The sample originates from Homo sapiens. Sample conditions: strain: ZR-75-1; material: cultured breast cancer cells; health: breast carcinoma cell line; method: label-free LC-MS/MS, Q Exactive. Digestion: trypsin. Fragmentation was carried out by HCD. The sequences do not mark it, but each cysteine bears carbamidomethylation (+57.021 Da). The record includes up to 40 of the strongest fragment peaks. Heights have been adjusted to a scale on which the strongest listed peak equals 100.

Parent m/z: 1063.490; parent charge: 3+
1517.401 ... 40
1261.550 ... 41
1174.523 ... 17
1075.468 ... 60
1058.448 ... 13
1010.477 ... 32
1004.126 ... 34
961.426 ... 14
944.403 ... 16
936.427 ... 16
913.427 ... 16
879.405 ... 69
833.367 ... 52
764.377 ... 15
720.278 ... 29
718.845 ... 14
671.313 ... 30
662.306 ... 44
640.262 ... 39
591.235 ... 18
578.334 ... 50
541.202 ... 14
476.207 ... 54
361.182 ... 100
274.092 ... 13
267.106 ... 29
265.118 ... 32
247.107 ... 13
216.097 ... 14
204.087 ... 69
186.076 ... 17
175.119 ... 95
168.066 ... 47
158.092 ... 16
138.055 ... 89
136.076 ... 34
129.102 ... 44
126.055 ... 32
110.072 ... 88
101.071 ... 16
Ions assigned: Imm-Q (101.071) | Imm-H (110.072) | Imm-Y (136.076) | y1-NH3+ (158.092) | y1+ (175.119) | int(SQ) (216.097) | a2+ (265.118) | int(EH) (267.106) | y3+ (361.182) | y4+ (476.207) | b4-H2O+ (541.202) | y5+ (591.235) | b10-H2O++ (662.306) | b10++ (671.313) | b11-H2O++ (718.845) | y6+ (720.278) | y7+ (833.367) | y8-NH3+ (944.403) | y8+ (961.426) | y9-NH3+ (1058.448) | y9+ (1075.468) | y10+ (1174.523) | y11+ (1261.550)
Peptide: EYEHFKQHELLSQEQSVNQLEDDGER at M+1 (highly likely)
Monoisotopic mass: 3186.4490 Da | Share of listed intensity explained: 57% | Cleavages seen: 11 of 25 | Precursor neutral mass: 3187.448 Da (M+1 peak)